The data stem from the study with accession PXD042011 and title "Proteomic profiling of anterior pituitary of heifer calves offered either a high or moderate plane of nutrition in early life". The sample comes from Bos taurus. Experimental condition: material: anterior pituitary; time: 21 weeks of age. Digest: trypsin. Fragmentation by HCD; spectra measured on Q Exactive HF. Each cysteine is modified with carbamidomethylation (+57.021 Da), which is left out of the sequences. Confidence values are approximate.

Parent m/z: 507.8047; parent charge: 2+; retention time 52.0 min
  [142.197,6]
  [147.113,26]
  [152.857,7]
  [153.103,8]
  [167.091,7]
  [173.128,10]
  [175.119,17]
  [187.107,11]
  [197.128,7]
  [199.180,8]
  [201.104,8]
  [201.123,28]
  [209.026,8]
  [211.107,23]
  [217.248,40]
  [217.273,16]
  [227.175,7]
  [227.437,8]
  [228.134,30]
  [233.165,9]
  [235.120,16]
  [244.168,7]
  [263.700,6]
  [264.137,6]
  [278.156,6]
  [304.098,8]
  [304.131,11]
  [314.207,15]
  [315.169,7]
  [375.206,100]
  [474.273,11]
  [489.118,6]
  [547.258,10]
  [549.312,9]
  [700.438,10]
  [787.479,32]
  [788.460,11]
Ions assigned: 147.113: y1+; 278.156: y2+; 375.206: y3+; 474.273: y4+; 700.438: y6+; 787.479: y7+; 228.134: b2+; 315.169: b3+; 211.107: b2-NH3+; 173.128: internal SL-CO; 197.128: internal VP; 199.180: internal LL-CO; 201.123: internal SL; 227.175: internal LL; 314.207: internal SLL
Peptide: VQSLLVPMK
Reliability: 0.99
PTMs: none | Explained intensity: 58% | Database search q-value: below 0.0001 | From protein: Nuclear pore complex protein Nup214 (NUP214, F1MH31) | Residues: 136-144 | Neutral mass: 1013.595 Da | Residues the ladder does not order: V1-Q2